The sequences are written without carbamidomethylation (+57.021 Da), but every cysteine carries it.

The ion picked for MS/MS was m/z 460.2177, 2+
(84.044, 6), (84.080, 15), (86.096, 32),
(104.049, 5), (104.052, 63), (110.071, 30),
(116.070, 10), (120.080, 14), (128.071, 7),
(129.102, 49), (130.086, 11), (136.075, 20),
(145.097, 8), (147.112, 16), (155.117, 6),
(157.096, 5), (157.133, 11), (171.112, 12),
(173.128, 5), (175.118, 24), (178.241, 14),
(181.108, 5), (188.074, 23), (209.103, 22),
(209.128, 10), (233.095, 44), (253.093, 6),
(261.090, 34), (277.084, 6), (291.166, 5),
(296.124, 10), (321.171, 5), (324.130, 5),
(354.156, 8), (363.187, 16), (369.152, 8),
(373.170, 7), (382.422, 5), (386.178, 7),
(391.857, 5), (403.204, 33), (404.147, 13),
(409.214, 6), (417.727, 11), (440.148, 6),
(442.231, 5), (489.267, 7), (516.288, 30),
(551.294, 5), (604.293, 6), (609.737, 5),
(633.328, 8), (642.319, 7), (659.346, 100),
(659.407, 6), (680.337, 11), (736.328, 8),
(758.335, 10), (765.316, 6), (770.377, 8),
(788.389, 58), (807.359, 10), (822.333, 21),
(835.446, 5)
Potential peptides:
1) MEE(+14.02)INNR, very likely, 90%
PTMs: methylation on E3; Formula: C36H62N12O14S; Monoisotopic mass: 918.4229 Da; Mass error: -2.2 ppm; Explained intensity: 47%; Observed mass: 918.421 Da; Residues whose order the peaks leave open: none
Marked peaks:
* 84.044 = immonium E-H2O
* 86.096 = immonium L/I
* 104.052 = immonium M
* 175.118 = y1
* 233.095 = a2
* 261.090 = b2
* 321.171 = y5-H2O++
* 386.178 = y3-NH3
* 403.204 = y3
* 404.147 = b3
* 516.288 = y4
* 642.319 = y5-NH3
* 659.346 = y5
* 770.377 = y6-H2O
* 788.389 = y6

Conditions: The sample is from Prevotella intermedia ATCC 25611 = DSM 20706. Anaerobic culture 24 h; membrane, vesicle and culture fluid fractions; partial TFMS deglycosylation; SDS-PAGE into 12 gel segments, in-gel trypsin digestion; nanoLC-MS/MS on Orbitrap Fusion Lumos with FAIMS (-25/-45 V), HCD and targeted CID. Recorded for this sample: strain: ATCC 25611; medium: brain-heart infusion and tryptic soy broth with hemin, vitamin K and cysteine; time: 24 h growth. Digestion: trypsin. For these measurements the instrument was Orbitrap Fusion Lumos and fragmentation was done by HCD.